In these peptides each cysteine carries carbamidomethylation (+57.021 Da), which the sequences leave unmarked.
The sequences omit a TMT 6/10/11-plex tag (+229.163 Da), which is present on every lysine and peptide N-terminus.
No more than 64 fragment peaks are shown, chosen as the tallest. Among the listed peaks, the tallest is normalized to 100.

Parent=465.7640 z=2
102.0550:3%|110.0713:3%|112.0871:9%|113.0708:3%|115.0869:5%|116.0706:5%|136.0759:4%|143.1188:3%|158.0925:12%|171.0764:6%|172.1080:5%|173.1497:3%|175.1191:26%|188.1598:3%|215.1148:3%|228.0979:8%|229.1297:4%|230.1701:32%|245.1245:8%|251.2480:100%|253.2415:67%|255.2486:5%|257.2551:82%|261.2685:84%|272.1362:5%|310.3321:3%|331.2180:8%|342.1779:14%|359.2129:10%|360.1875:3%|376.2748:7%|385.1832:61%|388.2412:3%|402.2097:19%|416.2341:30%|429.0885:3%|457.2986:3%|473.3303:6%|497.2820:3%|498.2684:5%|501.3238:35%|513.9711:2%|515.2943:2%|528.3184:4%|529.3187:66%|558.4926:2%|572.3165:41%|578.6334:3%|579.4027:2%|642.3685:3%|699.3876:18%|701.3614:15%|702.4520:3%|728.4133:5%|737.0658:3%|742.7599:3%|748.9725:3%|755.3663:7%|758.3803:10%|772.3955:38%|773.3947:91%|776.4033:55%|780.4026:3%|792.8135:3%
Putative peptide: EGLP[Oxidation]GGR, high
Modifications: oxidation on P4; Chemical formula: C36[13C]4H68N11[15N]O13; Calculated monoisotopic mass: 929.5133 Da; Bonds covered: 6 of 6; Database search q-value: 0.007; Measured neutral mass: 929.513 Da; Residues the ladder does not order: none
Annotated peaks: 102.06 (immonium E), 112.09 (immonium R-NH3), 158.09 (y1-NH3), 175.12 (y1), 215.11 (y2-NH3), 228.10 (internal P[Oxidation]GG), 230.17 (whole tag), 272.14 (y3-NH3), 331.22 (a1), 359.21 (b1), 385.18 (y4-NH3), 388.24 (a2), 402.21 (y4), 416.23 (b2), 498.27 (y5-NH3), 501.32 (a3), 515.29 (y5), 529.32 (b3), 572.32 (y6), 642.37 (b4), 699.39 (b5)

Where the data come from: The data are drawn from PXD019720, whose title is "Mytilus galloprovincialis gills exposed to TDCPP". Organism of origin: Mytilus galloprovincialis. The sample: run type: fraction series; material: gills; mixed conditions: control, solvent control (acetone) and TDCPP 10 µg/L at 7 and 28 days; extract: high pH reversed-phase peptide fraction; fraction: fraction 1. Digestion protease: trypsin. The mass spectrometer was LTQ Orbitrap Elite.